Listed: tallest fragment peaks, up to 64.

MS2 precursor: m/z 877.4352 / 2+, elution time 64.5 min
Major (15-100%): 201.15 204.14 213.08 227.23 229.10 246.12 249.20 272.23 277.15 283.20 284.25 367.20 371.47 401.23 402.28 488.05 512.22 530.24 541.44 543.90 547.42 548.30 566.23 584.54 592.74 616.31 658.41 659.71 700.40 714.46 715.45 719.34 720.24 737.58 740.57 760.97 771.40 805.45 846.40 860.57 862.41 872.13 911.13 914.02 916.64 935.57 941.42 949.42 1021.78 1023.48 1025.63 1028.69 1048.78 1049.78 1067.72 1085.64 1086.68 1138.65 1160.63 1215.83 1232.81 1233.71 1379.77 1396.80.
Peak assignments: 246.12 y2, 213.08 b2, 371.47 b4, 771.40 b8, 1028.69 b10, 1085.64 b11, 1232.81 b12
Best match: LVASPSTDEQGFYILN (99%)
Intensity explained: 17%
Backbone bonds with an ion: 7 of 15
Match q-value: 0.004
Residues the ladder does not order: L1-V2, A3-S4, P5-D8, E9-Q10, Y13-I14, L15-N16

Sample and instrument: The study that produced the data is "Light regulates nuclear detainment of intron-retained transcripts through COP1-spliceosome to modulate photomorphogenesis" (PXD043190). Organism of origin: Arabidopsis thaliana. Conditions of this sample: genotype: DCS4 overexpression (Flag tag); treatment: immunoprecipitation bait DCS4 (Flag tag). enzyme=trypsin. For these measurements the instrument was Orbitrap Fusion and fragmentation was done by HCD. The fragment scans are low resolution (about ±0.5 m/z).